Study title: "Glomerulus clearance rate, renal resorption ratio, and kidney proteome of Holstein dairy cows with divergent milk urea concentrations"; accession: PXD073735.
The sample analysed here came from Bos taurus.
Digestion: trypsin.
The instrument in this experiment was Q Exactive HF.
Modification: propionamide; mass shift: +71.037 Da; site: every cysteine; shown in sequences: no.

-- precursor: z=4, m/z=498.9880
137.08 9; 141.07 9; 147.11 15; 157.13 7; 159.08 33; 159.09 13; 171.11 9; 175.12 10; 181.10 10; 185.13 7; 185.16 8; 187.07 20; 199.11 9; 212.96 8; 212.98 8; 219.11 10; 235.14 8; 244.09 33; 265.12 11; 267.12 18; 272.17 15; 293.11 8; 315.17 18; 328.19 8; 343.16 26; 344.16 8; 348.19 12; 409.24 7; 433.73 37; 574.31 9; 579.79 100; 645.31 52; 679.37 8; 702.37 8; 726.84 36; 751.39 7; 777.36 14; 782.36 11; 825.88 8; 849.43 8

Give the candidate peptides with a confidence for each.
DAGVPTYMYEFQYRPR
Assignment confidence: 99%

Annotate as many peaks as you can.
a2 (159.08), internal-PT-28 (171.11), y1 (175.12), internal-PT-18 (181.10), b2 (187.07), internal-PT (199.11), b3 (244.09), internal-TY (265.12), y2 (272.17), internal-YE (293.11), a4 (315.17), b4 (343.16), y6(2+) (433.73), y4-17 (574.31), y8(2+) (579.79), y9(2+) (645.31), y5-17 (702.37), y10(2+) (726.84), y11(2+) (777.36), y12(2+) (825.88)

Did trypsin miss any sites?
No.

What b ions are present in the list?
b2, b3 and b4.